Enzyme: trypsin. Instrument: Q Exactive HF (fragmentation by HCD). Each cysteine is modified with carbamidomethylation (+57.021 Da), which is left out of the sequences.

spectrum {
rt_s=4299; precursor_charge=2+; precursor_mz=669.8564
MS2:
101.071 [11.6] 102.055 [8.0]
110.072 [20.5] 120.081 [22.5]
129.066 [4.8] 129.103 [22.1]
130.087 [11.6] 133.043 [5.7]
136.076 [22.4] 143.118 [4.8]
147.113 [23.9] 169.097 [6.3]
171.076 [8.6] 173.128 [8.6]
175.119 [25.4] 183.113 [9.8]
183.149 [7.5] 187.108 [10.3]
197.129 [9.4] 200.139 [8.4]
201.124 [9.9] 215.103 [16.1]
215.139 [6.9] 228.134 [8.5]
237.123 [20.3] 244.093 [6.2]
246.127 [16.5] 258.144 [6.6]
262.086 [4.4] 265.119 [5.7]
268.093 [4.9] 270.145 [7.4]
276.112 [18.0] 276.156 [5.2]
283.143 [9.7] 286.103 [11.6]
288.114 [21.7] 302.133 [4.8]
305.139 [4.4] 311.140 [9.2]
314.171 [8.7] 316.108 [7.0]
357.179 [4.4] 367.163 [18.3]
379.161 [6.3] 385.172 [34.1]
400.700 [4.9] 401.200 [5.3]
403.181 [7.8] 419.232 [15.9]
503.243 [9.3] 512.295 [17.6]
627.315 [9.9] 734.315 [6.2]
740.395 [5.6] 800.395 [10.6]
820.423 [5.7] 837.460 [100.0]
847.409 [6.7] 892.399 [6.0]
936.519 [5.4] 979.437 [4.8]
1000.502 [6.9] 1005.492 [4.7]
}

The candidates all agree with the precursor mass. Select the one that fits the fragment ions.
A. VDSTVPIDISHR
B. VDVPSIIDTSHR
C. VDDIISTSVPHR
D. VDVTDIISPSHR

Option: A; peptide: VDSTVPIDISHR. Matched b and y ions per candidate: 10 for A, 3 for B, 2 for C and 3 for D.

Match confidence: 0.99
Interpreted peaks:
175.12 → y1 +R
512.30 → y4 +ISH
627.32 → y5 +D
740.40 → y6 +I
837.46 → y7 +P
419.23 → y7^2+
936.52 → y8 +V
215.10 → b2 +VD
302.13 → b3 +S
403.18 → b4 +T
820.42 → y7-NH3
385.17 → b4-H2O
187.11 → a2
110.07 → imm. H